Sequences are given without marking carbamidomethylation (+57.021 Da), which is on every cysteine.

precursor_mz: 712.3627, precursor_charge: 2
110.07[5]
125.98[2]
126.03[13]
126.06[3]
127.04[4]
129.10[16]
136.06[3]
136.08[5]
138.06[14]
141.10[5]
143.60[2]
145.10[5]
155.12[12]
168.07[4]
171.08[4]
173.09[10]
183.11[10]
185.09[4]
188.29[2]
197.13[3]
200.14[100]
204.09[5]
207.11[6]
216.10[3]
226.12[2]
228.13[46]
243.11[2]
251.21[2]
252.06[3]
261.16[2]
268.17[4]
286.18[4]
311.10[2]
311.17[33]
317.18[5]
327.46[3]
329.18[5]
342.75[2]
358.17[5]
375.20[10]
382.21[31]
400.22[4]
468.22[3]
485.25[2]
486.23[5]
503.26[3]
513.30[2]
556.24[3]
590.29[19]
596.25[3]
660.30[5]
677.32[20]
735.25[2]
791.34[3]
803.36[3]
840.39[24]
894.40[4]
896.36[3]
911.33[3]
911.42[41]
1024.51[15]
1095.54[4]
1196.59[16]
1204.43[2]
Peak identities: 129.10 y1-H2O; 136.08 Y immonium; 145.10 int(TA-CO); 173.09 int(TA); 200.14 a2; 216.10 int(SQ); 228.13 b2; 243.11 int(QN); 261.16 y2; 268.17 int(ITA-H2O); 286.18 int(ITA); 311.17 b3-H2O; 329.18 b3; 358.17 y3-NH3; 375.20 y3; 382.21 b4-H2O; 400.22 b4; 485.25 y4-H2O; 486.23 y4-NH3; 503.26 y4; 513.30 b5; 590.29 y5; 660.30 y6-NH3; 677.32 y6; 840.39 y7; 894.40 y8-NH3; 911.42 y8; 1024.51 y9; 1095.54 y10; 1196.59 y11
Match: NITAIAYSSQNNK
Reliability: very strong, 99%
Modifications: none | Molecular formula: C60H98N18O22 | Precursor error: +0.4 ppm | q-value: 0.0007 | Observed mass: 1422.711 Da | Residues whose order the peaks leave open: N1-I2, N12-K13

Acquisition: The sample is from Exaiptasia diaphana. Sample conditions: material: whole anemones; extract: TiO2 phosphopeptide enrichment after high pH fractionation. Peptides were generated by digestion with trypsin. These are deconvoluted peaks, so an ion of higher charge, the precursor included, can appear at its 1+ m/z.